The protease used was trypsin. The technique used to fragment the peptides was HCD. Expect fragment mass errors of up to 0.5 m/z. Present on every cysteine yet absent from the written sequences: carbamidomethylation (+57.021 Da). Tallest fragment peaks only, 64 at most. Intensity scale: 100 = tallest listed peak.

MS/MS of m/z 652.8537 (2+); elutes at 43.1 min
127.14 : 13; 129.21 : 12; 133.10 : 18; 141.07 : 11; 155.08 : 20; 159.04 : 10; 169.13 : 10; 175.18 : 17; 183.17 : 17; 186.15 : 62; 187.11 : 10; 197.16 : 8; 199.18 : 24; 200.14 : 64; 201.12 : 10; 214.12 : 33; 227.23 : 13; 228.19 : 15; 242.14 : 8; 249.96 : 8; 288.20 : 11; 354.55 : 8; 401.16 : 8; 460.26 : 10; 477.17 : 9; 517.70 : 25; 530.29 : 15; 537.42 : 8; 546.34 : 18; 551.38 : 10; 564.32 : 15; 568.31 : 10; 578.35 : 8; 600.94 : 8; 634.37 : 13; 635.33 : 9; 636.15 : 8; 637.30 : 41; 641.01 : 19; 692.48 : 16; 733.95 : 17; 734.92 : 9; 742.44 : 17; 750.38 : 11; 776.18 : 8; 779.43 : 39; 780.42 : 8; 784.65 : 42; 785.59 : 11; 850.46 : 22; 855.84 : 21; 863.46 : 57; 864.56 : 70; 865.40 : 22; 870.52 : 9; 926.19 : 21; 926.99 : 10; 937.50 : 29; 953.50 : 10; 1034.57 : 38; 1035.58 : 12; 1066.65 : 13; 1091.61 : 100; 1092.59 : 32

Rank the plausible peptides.
NVGPSASQYLLR
Chance of being right: 99%

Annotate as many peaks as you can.
mz,ion
175.18,y1
186.15,a2
197.16,b2-NH3
214.12,b2
288.20,y2
401.16,y3
537.42,y10-H2O++
546.34,y4-H2O or y10++
564.32,y4
692.48,y5
779.43,y6
780.42,y6 isotope
850.46,y7
937.50,y8
1034.57,y9
1035.58,y9 isotope
1091.61,y10
1092.59,y10 isotope